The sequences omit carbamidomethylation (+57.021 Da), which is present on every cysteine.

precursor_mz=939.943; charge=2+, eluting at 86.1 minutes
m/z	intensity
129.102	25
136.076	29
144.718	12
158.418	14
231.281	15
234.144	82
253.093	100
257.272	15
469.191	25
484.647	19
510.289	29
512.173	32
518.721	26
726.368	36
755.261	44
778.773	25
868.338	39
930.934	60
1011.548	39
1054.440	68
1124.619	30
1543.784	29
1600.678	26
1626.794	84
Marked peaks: {"y1-H2O": 129.10, "Imm-Y": 136.08, "y2": 234.14, "b2": 253.09, "b9-H2O++": 469.19, "y4": 510.29, "b5": 512.17, "b10-H2O++": 518.72, "y6": 726.37, "b7": 755.26, "b8": 868.34, "parent-H2O++": 930.93, "y9": 1011.55, "b10": 1054.44, "y10": 1124.62, "y15": 1626.79}
Best match: HDSGDQDISVVSEYISK
Confidence: high
PTMs: none; Backbone bonds with an ion: 8 of 16; Neutral mass: 1877.871 Da

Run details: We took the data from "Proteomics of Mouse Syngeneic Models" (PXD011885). Sample species: Mus musculus. Sample conditions: strain: 4T1; tumor type: breast cancer; extract: membrane-enriched fraction. Digestion enzyme: trypsin. Peptides were fragmented with HCD and the spectra were recorded on Q Exactive.